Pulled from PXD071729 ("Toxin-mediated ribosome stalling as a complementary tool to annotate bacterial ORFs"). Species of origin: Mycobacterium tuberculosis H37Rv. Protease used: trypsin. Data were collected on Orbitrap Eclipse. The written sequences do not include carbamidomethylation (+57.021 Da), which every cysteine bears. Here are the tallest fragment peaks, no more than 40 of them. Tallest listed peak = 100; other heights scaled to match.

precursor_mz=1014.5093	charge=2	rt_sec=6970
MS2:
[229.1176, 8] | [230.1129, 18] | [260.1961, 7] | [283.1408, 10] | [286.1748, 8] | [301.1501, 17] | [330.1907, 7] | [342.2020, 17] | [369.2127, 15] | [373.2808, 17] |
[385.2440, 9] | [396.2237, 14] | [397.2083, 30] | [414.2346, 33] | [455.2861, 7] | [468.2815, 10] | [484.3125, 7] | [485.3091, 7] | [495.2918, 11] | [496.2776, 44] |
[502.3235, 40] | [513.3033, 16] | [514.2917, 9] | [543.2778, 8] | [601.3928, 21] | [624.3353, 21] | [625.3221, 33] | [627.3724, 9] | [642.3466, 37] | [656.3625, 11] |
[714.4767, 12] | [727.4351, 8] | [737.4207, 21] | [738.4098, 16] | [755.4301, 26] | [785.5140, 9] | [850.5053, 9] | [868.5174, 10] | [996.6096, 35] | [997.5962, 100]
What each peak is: a2 = 283.1408
Candidate: YFVPQQFENPANPAIHR (possible)
Precursor neutral mass: 2027.004 Da